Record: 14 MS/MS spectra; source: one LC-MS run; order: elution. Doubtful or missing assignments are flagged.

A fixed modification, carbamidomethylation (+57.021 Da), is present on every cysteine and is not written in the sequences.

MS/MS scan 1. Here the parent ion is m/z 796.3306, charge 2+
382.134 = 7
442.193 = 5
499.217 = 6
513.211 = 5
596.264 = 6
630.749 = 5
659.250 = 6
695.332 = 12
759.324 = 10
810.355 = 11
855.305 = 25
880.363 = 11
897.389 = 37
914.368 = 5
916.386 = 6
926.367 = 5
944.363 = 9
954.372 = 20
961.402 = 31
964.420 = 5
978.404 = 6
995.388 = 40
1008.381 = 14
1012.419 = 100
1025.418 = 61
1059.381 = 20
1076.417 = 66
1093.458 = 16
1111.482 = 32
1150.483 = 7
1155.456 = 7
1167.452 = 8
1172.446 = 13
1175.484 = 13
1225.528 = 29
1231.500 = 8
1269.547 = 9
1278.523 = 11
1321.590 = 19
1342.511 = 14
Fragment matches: b6-NH3 (499.217), y8-CH4SO (810.355), b9 (855.305), y9-CH4SO (897.389), y9-NH3 (944.363), b10 (954.372), y9 (961.402), b11-NH3 (1008.381), y10-CH4SO (1012.419), b11 (1025.418), y10-NH3 (1059.381), y10 (1076.417), y11-CH4SO (1111.482), b12 (1172.446), y11 (1175.484), y12-CH4SO (1225.528), b14-H2O (1342.511)
First choice: GTGSNVDSDVAM[Oxidation]STVN with a sodium ion in place of a proton (+21.982 Da); the site is not settled
Estimated probability: 40%

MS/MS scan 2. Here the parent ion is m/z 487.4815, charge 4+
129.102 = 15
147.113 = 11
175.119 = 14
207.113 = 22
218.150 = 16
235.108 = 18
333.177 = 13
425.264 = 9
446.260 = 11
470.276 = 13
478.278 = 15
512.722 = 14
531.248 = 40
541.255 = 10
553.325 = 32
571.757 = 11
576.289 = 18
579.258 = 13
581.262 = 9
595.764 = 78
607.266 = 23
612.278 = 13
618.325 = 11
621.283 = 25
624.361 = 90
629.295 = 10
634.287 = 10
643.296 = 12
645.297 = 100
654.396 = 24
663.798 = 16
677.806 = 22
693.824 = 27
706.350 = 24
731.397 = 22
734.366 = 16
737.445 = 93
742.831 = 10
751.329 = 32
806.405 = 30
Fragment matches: y1-H2O (129.102), y1 (147.113), y2 (218.150), y3 (333.177), y4 (446.260), y11 2+ (571.757), b5 (607.266), y12-H2O 2+ (612.278), y12 2+ (621.283), b6 (706.350), b14 2+ (751.329)
First choice: SEKDFVVVQGTGSEIDAK with a calcium ion in place of two protons (+37.947 Da) (unlocalised)
Estimated probability: 40%

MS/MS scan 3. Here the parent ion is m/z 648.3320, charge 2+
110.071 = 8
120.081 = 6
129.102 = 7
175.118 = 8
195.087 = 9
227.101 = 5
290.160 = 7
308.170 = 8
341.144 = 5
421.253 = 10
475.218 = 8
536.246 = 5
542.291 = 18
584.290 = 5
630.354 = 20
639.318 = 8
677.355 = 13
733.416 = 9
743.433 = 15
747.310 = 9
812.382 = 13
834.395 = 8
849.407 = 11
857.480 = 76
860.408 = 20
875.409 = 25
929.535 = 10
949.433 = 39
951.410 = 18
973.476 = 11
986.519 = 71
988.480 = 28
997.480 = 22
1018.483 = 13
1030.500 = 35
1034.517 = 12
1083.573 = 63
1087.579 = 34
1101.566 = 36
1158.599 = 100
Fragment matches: imm(H) (110.071), y1-H2O (129.102), b2 (195.087), b3-H2O (290.160), b3 (308.170), b4 (421.253), b8 2+ (475.218), y9-H2O 2+ (542.291), parent-H2O 2+ (639.318), y7 (875.409), b8 (949.433), y8 (988.480), y9-H2O (1083.573), y9 (1101.566), y10 (1158.599)
First choice: HGLIIYDDLSK with a sodium ion in place of a proton (+21.982 Da) (unlocalised)
Estimated probability: 90%

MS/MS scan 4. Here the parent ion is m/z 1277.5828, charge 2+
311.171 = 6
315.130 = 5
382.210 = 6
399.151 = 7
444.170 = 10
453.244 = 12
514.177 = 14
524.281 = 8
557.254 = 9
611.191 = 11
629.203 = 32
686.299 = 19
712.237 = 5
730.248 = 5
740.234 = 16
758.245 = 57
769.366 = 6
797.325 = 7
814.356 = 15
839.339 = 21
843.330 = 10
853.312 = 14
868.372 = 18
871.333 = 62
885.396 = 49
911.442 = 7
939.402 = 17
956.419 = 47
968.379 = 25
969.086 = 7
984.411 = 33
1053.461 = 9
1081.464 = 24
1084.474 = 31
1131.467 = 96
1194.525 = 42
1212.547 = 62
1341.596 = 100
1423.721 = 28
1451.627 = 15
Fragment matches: b3 (315.130), internal PADD (399.151), b4 (444.170), internal PADDD (514.177), b5 (557.254), internal PADDDD (629.203), b6 (686.299), b7-NH3 (797.325), b7 (814.356), b8-NH3 (868.372), b8 (885.396), b9-NH3 (939.402), b9 (956.419), b10 (1084.474), y10 (1131.467), b11-H2O (1194.525), b11 (1212.547), y12 (1341.596)
First choice: NEAELEQAAQQPLPADDDDELLE as its M+1 isotope
Estimated probability: 90%
Monoisotopic mass: 2552.1402 Da
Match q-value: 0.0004

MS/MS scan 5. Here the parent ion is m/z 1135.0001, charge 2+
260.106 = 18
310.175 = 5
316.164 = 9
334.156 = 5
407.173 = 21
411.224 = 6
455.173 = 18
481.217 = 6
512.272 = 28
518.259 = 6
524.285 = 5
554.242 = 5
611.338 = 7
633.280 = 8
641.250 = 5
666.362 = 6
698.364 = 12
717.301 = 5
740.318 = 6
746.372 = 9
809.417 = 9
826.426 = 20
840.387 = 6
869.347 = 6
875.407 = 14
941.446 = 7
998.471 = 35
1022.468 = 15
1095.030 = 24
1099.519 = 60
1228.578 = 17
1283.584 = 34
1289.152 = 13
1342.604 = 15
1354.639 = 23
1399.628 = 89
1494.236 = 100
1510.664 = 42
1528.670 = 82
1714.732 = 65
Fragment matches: b2 (260.106), y2 (310.175), internal FW (334.156), b3 (407.173), y3 (411.224), internal CFF (455.173), y4 (512.272), b4 (554.242), y5 (611.338), internal CFFW (641.250), y6 (698.364), b5 (740.318), y7 (826.426), y8 (941.446), y9 (998.471), y10 (1099.519), y11 (1228.578), y12 (1342.604), y13 (1399.628), y14-H2O (1510.664), y14 (1528.670), y15 (1714.732)
First choice: VCFFWEGNETGDQSVTTYK as its M+1 isotope
Estimated probability: 99%
Monoisotopic mass: 2266.9841 Da
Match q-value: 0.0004

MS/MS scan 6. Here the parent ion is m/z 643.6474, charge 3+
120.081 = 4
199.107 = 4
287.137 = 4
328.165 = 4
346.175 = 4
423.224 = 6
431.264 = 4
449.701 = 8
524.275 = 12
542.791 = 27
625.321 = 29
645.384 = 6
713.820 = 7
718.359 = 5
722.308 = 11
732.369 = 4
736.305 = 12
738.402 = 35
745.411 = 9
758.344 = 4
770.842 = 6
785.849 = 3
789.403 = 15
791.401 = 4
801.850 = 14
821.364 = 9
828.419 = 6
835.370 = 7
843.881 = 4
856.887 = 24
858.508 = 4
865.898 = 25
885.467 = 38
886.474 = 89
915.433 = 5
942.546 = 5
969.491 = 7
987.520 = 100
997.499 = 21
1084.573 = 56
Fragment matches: imm(F) (120.081), y12-H2O 2+ (713.820), y6 (718.359), b7 (745.411), y13 2+ (758.344), y7 (789.403), y15-H2O 2+ (856.887), y15 2+ (865.898), y16 2+ (915.433)
First choice: VVSQALFDLEATNNELK + a calcium ion in place of two protons (+37.947 Da) (site open)
Estimated probability: 40%

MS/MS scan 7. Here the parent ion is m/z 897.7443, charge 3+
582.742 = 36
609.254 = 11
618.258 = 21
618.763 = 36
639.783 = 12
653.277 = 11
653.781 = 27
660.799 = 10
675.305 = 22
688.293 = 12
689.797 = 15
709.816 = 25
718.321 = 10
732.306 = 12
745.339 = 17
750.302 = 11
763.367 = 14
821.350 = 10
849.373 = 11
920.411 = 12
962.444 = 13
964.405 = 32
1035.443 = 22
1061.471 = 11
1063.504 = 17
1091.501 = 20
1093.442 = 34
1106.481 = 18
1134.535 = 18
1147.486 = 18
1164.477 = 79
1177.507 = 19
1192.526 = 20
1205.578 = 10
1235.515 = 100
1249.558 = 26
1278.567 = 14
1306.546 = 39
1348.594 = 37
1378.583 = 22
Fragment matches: none made
First choice: no confident match

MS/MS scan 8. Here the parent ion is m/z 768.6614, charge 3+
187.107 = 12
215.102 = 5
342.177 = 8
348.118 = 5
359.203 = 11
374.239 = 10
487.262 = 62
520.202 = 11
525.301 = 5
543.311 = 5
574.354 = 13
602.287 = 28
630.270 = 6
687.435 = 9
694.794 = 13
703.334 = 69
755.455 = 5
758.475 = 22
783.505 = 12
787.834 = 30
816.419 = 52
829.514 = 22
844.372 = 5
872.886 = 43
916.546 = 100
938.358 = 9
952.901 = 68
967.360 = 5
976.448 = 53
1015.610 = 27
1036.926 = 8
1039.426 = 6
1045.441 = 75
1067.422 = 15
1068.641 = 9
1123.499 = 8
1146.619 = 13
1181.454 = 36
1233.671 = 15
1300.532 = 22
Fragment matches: a2 (187.107), b2 (215.102), y3-NH3 (342.177), y3 (359.203), y5 (487.262), y6 (602.287), y12 2+ (694.794), y7 (703.334), y13 2+ (787.834), y8 (816.419), y14 2+ (844.372), y15 2+ (872.886), y16 2+ (952.901), y9 (976.448), y18-NH3 2+ (1036.926), a9 (1039.426), y18 2+ (1045.441), b9 (1067.422), b10 (1181.454)
First choice: DVGQCGLWENFCLTDGAPSR plus a sodium ion in place of a proton (+21.982 Da), site not determined
Estimated probability: 90%

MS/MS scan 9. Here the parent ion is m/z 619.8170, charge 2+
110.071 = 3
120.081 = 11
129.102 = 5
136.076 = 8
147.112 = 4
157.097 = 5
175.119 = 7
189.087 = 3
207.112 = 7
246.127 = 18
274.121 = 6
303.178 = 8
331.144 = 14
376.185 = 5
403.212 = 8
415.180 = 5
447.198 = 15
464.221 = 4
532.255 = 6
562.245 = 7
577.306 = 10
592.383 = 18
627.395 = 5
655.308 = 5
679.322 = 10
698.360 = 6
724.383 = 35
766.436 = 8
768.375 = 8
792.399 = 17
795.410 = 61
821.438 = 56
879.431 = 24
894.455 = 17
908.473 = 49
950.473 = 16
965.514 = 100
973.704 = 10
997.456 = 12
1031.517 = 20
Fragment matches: imm(F) (120.081), y1 (175.119), a2 (246.127), b2 (274.121), b3 (331.144), y3-NH3 (447.198), y3 (464.221), y4 (577.306), y5 (724.383), y6 (795.410), y8 (965.514)
First choice: CLGIAFIW[Dioxidation]AR
Estimated probability: 85%
Monoisotopic mass: 1237.6278 Da
Mass error: -6.7 ppm
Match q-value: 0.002

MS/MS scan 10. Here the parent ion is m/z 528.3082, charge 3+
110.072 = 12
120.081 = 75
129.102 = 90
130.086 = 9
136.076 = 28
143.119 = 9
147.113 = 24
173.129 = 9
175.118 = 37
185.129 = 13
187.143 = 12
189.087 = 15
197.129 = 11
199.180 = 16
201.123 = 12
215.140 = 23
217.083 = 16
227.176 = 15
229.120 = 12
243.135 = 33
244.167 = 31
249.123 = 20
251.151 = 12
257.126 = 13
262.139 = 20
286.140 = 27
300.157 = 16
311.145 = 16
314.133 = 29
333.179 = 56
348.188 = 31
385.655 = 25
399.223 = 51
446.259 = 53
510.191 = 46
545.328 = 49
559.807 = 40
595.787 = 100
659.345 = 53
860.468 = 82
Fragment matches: a2 (129.102), y1-NH3 (130.086), y1 (147.113), y2 (262.139), b3 (286.140), internal IAD (300.157), internal PTD (314.133), y3 (333.179), b4 (399.223), y4 (446.259), y5 (545.328), y8 (860.468)
First choice: GVELLLPTDVVIADK as its M+1 isotope
Estimated probability: 99%
Monoisotopic mass: 1580.9025 Da
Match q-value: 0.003

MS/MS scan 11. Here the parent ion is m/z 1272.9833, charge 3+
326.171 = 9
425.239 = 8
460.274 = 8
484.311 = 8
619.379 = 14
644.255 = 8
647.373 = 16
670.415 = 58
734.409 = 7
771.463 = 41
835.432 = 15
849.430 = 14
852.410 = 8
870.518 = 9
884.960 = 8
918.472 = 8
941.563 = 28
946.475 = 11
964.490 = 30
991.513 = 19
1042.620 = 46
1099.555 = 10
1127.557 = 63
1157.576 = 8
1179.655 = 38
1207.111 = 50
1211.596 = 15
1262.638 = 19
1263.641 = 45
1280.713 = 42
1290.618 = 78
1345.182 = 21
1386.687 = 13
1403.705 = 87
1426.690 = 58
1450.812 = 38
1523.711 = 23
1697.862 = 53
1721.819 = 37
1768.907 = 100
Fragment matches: internal PLD (326.171), internal PLDV (425.239), y4 (460.274), b4 (484.311), a5 (619.379), b5 (647.373), y6 (670.415), b6 (734.409), y7 (771.463), y16 2+ (849.430), b14-H2O 2+ (852.410), y8 (870.518), y17 2+ (884.960), y9 (941.563), b16 2+ (946.475), b8 (964.490), y20 2+ (991.513), y10 (1042.620), a9 (1099.555), b9 (1127.557), y11 (1179.655), y24 2+ (1207.111), y25 2+ (1263.641), y12 (1280.713), b10 (1290.618), y26 2+ (1345.182), b11-NH3 (1386.687), b11 (1403.705), y27 2+ (1426.690), y14 (1450.812), y16 (1697.862), b14 (1721.819), y17 (1768.907)
First choice: KIELYSTEYYITCGLGGVASCGLTHTAVTPLDVVK as its M+1 isotope
Estimated probability: 99%
Monoisotopic mass: 3814.9161 Da
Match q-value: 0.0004

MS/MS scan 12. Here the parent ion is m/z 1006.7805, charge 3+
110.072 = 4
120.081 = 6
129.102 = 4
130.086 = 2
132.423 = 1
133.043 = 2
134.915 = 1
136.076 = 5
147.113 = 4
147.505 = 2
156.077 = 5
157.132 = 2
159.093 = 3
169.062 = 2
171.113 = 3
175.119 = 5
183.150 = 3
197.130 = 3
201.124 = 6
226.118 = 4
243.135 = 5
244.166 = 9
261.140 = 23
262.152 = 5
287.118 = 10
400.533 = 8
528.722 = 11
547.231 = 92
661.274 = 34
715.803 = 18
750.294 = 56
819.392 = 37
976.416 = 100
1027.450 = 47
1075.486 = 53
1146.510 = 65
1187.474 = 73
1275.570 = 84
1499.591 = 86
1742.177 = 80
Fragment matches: imm(H) (110.072), imm(C(cam)) (133.043), imm(Y) (136.076), y1 (156.077), internal AV (171.113), internal SI (201.124), internal EI (243.135), y2 (287.118), y4 (547.231), y5 (661.274), b13-H2O 2+ (750.294), y8 (976.416), b9 (1027.450), y9 (1075.486), y10 (1146.510), b10 (1187.474), y11 (1275.570), b13-H2O (1499.591)
First choice: ENGHPYSEICNESIIEAVDSLNPYMH
Estimated probability: 90%
Monoisotopic mass: 3017.3171 Da
Mass error: +0.8 ppm
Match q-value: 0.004

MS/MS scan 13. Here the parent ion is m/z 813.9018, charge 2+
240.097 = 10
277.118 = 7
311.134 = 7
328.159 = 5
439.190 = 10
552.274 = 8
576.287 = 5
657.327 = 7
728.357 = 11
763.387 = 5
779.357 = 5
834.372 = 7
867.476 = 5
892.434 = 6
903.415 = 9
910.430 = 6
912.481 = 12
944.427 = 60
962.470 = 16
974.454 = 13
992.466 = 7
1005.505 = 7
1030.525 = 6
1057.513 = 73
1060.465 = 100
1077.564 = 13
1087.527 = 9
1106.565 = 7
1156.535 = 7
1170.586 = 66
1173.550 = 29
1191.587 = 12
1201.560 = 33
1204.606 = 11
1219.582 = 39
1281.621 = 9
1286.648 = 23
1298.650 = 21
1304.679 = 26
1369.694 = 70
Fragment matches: b2-H2O (240.097), b3-H2O (311.134), internal QAQ (328.159), b4-H2O (439.190), b5-H2O (552.274), y5 (657.327), y6 (728.357), y8 (944.427), y9 (1057.513), y10 (1170.586), y11-NH3 (1281.621), y11 (1298.650), y12 (1369.694)
First choice: EQAQLISEALNLEF and a sodium ion in place of a proton (+21.982 Da), position not fixed by the fragments
Estimated probability: 90%

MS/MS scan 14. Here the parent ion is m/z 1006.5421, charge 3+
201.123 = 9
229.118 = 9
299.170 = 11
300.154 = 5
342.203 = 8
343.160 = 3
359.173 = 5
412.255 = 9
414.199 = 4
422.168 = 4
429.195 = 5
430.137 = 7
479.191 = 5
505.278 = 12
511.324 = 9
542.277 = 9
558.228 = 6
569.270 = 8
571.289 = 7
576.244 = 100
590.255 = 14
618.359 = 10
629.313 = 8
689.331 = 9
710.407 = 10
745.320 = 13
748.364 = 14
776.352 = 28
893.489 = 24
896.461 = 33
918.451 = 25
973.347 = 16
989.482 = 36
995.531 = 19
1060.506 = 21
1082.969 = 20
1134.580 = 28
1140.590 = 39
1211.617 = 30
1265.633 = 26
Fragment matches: b3 (299.170), b4 (412.255), y4 (505.278), b5 (511.324), y5 (618.359), b8 (710.407), y7 (893.489), y11 (1265.633)
First choice: VAQLVAAGVDAIILDSSQGDSLFQINMIK as its M+1 isotope
Estimated probability: 90%
Monoisotopic mass: 3015.5951 Da
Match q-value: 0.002

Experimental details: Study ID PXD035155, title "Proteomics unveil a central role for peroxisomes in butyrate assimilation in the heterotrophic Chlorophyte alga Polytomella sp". Sample: Polytomella sp. SAG 198.80. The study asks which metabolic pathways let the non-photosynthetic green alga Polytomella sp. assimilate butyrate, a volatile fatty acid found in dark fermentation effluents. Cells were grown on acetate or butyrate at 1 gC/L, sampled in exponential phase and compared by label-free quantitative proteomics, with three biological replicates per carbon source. Digestion enzyme: trypsin. Mass spectrometer used: Q Exactive HF.